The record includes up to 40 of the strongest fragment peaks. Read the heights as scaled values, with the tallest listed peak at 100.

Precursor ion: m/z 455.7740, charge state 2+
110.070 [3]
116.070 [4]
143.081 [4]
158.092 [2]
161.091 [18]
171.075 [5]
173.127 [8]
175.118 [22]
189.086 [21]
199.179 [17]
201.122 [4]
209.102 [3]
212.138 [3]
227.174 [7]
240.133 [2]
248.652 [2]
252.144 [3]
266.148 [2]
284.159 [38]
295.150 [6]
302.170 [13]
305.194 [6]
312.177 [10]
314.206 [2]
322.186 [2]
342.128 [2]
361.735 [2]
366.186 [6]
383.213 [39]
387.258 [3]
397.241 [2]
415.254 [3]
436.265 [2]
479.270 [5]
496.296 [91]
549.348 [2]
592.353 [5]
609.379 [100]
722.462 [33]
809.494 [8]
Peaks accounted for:
- 175.118: y1 +R
- 312.177: y2 +H
- 383.213: y3 +A
- 496.296: y4 +I
- 248.652: y4++
- 609.379: y5 +I
- 305.194: y5++
- 722.462: y6 +I
- 361.735: y6++
- 809.494: y7 +S
- 189.086: b2 +TS
- 302.170: b3 +I
- 415.254: b4 +I
- 158.092: y1-NH3
- 295.150: y2-NH3
- 366.186: y3-NH3
- 479.270: y4-NH3
- 592.353: y5-NH3
- 171.075: b2-H2O
- 284.159: b3-H2O
- 397.241: b4-H2O
- 161.091: a2
- 387.258: a4
- 173.127: int. SI-CO
- 199.179: int. II-CO
- 201.122: int. SI
- 209.102: int. AH
- 227.174: int. II
- 314.206: int. SII
- 322.186: int. IAH
- 110.070: immonium H
Rank 1: TSIIIAHR (0.99)
Theoretical neutral mass: 909.5396 Da | Explained intensity: 95% | Backbone bonds with an ion: 7 of 7 | Stretches of unproven order: none

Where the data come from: In terms of species, the sample is from Flavobacterium johnsoniae UW101. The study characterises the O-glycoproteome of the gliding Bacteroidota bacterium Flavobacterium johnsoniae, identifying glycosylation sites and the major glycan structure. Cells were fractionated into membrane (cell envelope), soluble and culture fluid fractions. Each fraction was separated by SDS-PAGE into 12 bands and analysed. Experimental condition: strain: UW101; material: soluble fraction; extract: SDS-PAGE gel bands, trypsin digest. The digesting enzyme was trypsin. Acquisition was done on Orbitrap Fusion Lumos.